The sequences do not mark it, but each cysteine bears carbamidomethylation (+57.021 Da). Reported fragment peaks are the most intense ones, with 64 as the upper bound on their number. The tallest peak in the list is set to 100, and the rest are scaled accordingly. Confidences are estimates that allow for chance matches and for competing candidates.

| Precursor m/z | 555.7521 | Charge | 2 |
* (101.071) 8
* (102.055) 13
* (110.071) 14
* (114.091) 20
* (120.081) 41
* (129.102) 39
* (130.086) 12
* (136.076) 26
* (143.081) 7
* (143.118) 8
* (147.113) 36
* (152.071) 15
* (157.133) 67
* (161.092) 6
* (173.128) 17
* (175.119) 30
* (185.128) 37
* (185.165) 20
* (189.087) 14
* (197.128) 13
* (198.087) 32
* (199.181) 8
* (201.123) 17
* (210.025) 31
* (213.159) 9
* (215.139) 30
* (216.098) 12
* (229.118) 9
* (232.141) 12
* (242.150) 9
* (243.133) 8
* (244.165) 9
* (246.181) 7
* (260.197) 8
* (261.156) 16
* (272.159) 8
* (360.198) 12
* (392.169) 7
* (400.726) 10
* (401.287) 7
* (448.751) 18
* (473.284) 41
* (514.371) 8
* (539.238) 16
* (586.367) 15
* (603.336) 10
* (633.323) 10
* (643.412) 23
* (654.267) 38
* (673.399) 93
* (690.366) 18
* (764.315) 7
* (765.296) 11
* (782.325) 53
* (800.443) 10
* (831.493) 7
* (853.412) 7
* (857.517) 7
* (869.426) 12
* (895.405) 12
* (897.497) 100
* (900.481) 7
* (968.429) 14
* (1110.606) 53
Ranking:
  GSALQDFCGR, 99%
Elemental formula: C45H71N15O16S
Mass error: -2.5 ppm
Intensity explained: 22%
Backbone bonds with an ion: 7 of 9
Neutral mass: 1109.490 Da
Residues whose order the peaks leave open: G1-A3
Annotation:
* (101.071) 8 [imm Q]
* (102.055) 13 [unknown]
* (110.071) 14 [unknown]
* (114.091) 20 [unknown]
* (120.081) 41 [imm F]
* (129.102) 39 [unknown]
* (130.086) 12 [unknown]
* (136.076) 26 [unknown]
* (143.081) 7 [unknown]
* (143.118) 8 [unknown]
* (147.113) 36 [unknown]
* (152.071) 15 [unknown]
* (157.133) 67 [unknown]
* (161.092) 6 [unknown]
* (173.128) 17 [unknown]
* (175.119) 30 [y1]
* (185.128) 37 [unknown]
* (185.165) 20 [unknown]
* (189.087) 14 [unknown]
* (197.128) 13 [unknown]
* (198.087) 32 [b3-H2O]
* (199.181) 8 [unknown]
* (201.123) 17 [unknown]
* (210.025) 31 [unknown]
* (213.159) 9 [unknown]
* (215.139) 30 [unknown]
* (216.098) 12 [b3]
* (229.118) 9 [unknown]
* (232.141) 12 [y2]
* (242.150) 9 [unknown]
* (243.133) 8 [unknown]
* (244.165) 9 [unknown]
* (246.181) 7 [unknown]
* (260.197) 8 [unknown]
* (261.156) 16 [unknown]
* (272.159) 8 [int. SAL]
* (360.198) 12 [unknown]
* (392.169) 7 [y3]
* (400.726) 10 [unknown]
* (401.287) 7 [unknown]
* (448.751) 18 [unknown]
* (473.284) 41 [unknown]
* (514.371) 8 [unknown]
* (539.238) 16 [y4]
* (586.367) 15 [unknown]
* (603.336) 10 [unknown]
* (633.323) 10 [unknown]
* (643.412) 23 [unknown]
* (654.267) 38 [y5]
* (673.399) 93 [unknown]
* (690.366) 18 [unknown]
* (764.315) 7 [y6-H2O]
* (765.296) 11 [y6-NH3]
* (782.325) 53 [y6]
* (800.443) 10 [unknown]
* (831.493) 7 [unknown]
* (853.412) 7 [unknown]
* (857.517) 7 [unknown]
* (869.426) 12 [unknown]
* (895.405) 12 [y7]
* (897.497) 100 [unknown]
* (900.481) 7 [unknown]
* (968.429) 14 [unknown]
* (1110.606) 53 [unknown]

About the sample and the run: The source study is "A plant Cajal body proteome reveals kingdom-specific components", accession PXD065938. Sample from Nicotiana benthamiana. Sample details: material: leaf nuclear fractions and isolated Cajal bodies; extract: fluorescence-activated sorted nuclei and particles, crosslink reversed; method: label-free, Orbitrap Exploris 480, top20 HCD; pooled peak list. The digestion used trypsin. Processing: isotope clusters collapsed and converted to charge 1; other peaks left as measured.